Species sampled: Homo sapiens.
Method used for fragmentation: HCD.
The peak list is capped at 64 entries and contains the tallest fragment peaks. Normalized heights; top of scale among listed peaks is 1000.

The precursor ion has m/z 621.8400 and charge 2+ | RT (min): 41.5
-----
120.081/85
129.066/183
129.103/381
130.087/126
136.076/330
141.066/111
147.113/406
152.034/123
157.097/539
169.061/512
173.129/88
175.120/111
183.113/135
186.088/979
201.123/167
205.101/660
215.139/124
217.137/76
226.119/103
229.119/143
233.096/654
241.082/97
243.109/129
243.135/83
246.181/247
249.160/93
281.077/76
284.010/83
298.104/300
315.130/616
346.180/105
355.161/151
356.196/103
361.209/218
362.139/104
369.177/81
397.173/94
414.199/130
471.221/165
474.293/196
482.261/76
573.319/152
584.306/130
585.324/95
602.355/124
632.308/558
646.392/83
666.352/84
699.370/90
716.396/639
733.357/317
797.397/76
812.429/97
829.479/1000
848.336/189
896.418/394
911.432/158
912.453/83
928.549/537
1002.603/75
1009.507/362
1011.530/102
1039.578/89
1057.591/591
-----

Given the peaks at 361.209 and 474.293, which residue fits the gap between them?
The spacing of 113.084 matches leucine or isoleucine (L/I), whose residue mass is 113.084.

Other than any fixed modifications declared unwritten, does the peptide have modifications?
No modifications to list.

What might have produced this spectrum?
GQEVLNQLDVK [99%]

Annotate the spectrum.
y1-H2O = 129.103, y1-NH3 = 130.087, y1 = 147.113, b2-NH3 = 169.061, b2 = 186.088, int. EV-CO = 201.123, int. EV = 229.119, int. NQ = 243.109, y2 = 246.181, b3-NH3 = 298.104, b3 = 315.130, int. LNQ = 356.196, y3 = 361.209, b4-NH3 = 397.173, b4 = 414.199, int. NQLD = 471.221, y4 = 474.293, y5-NH3 = 585.324, y5 = 602.355, y6-NH3 = 699.370, y6 = 716.396, y7 = 829.479, y8 = 928.549, y9-H2O = 1039.578, y9 = 1057.591

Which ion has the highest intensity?
That peak, m/z 829.479, is y7: the last 7 residues (LNQLDVK), charge 1+.

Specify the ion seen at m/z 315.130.
The peak at m/z 315.130 is assigned to b3, which represents the first 3 residues (GQE), charge 1+.

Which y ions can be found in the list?
y1, y2, y3, y4, y5, y6, y7, y8 and y9.

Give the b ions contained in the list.
b2, b3 and b4.